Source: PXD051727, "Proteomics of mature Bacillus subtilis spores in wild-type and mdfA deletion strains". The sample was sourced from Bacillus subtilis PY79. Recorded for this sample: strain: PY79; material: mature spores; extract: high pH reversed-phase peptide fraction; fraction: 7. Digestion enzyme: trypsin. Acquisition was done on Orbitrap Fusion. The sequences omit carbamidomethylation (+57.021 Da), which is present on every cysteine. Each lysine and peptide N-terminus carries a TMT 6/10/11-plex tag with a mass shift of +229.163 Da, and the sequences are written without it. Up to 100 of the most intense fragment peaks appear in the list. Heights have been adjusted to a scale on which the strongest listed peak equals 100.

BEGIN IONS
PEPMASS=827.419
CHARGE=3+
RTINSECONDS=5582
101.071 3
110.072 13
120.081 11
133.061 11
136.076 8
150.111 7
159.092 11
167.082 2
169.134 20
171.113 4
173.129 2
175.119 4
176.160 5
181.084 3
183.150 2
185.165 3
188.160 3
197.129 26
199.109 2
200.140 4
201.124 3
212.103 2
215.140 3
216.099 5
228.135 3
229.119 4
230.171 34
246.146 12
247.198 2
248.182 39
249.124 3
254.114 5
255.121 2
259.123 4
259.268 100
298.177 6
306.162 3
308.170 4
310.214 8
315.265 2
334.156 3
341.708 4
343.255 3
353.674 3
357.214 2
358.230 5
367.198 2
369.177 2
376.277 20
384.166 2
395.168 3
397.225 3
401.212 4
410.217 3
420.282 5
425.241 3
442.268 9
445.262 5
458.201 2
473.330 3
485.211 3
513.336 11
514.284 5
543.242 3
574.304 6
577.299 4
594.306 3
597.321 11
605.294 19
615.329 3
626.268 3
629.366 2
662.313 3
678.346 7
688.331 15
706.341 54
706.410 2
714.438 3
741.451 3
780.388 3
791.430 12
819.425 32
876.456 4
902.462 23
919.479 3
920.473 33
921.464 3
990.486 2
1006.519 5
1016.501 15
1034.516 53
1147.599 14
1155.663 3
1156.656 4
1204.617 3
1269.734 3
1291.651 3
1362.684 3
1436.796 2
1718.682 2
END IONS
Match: GASCTITNIGSAGGQWFTPVIN, 99%
Modifications: only the fixed ones
Elemental formula: C106[13C]4H171N28[15N]O34S
Calculated monoisotopic mass: 2479.2368 Da
Backbone bonds with an ion: 15 of 21
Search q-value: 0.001
Protein match: Dihydrolipoyllysine-residue acetyltransferase component of pyruvate dehydrogenase complex (pdhC, P21883)
Location: 355-376
Organism: Bacillus subtilis
Cleavage: one end was not made by the enzyme
Order not shown by the fragments: G1-A2, G13-Q15, W16-T18, P19-V20
Annotation:
Imm-Q 101.071
Imm-F 120.081
y1 133.061
Imm-W 159.092
PV-CO internal 169.134
IG internal 171.113
PV internal 197.129
TP internal 199.109
TI internal 215.140
TN internal 216.099
y2-H2O 228.135
y2-NH3 229.119
whole tag 230.171
y2 246.146
FT internal 249.124
TPV internal 298.177
WF-CO internal 306.162
PVI internal 310.214
WF internal 334.156
b2 358.230
y4-NH3 425.241
y4 442.268
b3 445.262
a4 577.299
b4 605.294
a5 678.346
b5-H2O 688.331
b5 706.341
a6 791.430
b6 819.425
y7 876.456
b7-H2O 902.462
b7 920.473
a8 1006.519
b8-H2O 1016.501
b8 1034.516
b9 1147.599
b10 1204.617
b11 1291.651
b12 1362.684